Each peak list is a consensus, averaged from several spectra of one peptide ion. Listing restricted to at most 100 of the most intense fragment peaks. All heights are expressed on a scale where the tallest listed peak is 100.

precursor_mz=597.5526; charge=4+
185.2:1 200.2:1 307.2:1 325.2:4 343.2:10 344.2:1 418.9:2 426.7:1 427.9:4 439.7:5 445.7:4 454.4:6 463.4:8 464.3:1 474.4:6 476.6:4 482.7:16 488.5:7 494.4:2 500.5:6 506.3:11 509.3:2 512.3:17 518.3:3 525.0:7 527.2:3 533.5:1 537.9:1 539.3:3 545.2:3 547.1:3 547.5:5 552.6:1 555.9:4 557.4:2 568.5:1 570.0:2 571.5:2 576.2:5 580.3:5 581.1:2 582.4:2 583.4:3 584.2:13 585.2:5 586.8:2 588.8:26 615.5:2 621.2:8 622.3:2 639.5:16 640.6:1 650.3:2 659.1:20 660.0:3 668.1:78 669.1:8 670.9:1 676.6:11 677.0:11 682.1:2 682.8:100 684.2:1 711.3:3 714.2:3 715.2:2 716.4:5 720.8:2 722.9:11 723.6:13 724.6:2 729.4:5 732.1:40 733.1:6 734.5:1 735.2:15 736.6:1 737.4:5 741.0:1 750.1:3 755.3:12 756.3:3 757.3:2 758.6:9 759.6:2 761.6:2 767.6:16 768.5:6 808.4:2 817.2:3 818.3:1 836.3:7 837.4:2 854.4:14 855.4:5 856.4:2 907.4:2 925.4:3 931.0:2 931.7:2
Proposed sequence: SPGTPSPMVAQGTQTPHRPSTPR
Probability correct: 99%
Alternative assignments: nothing close
Mods: none
Peaks accounted for:
343.2 b4
463.4 b10^2
512.3 y14^3
588.8 y16^3 or y10^2
621.2 y17^3
639.5 y11^2
668.1 y12^2
682.8 y19^3
722.9 y13-18^2
732.1 y13^2
735.2 y21^3
755.3 b8
756.3 b8 M+1
758.6 y14-18^2
767.6 y14^2 or y22^3
854.4 b9
855.4 b9 M+1
925.4 b10
931.0 y17^2

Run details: This sample is of Rattus norvegicus origin. Frag. method: CID. Low-resolution MS/MS; allow 0.5 m/z on fragment masses.